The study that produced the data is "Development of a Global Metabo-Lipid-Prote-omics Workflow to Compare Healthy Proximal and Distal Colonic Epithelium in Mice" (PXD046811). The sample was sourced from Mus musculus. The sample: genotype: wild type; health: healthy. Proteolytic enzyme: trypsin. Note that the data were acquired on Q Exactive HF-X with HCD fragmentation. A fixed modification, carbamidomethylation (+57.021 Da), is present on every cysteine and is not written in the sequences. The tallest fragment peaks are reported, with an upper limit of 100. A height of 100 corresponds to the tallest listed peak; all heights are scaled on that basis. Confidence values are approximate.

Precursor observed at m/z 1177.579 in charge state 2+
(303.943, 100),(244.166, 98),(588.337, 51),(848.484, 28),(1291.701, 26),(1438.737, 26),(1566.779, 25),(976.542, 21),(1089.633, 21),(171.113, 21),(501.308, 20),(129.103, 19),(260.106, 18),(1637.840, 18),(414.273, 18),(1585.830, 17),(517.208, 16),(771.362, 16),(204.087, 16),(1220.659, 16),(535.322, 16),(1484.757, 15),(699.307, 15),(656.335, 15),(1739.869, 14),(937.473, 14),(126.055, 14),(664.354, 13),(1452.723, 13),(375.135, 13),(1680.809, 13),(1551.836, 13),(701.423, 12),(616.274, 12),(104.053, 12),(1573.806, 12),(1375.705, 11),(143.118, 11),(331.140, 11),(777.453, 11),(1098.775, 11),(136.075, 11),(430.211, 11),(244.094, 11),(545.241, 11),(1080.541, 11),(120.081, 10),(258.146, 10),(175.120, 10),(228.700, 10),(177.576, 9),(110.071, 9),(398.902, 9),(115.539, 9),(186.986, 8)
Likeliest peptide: VAMQDATAQM(+15.99)AMLQFISSGLPK
ID confidence: 98%
Also possible: none in contention
Molecular formula: C101H168N26O32S3 | Theoretical neutral mass: 2353.1480 Da | Explained intensity: 55% | From protein: Aconitate hydratase, mitochondrial (Aco2, Q99KI0) | Organism: Mus musculus | Measured neutral mass: 2353.143 Da
Matched peaks:
104.053  Imm-M
120.081  Imm-F
129.103  y1-H2O+
143.118  a2+
171.113  b2+
244.094  int. QD
244.166  y2+
258.146  int. SGL
260.106  int. MQ
375.135  int. MQD
414.273  y4+
430.211  b4+
501.308  y5+
545.241  b5+
588.337  y6+
616.274  b6+
699.307  b7-H2O+
701.423  y7+
848.484  y8+
976.542  y9+
1089.633  y10+
1220.659  y11+
1291.701  y12+
1438.737  y13+
1566.779  y14+
1637.840  y15+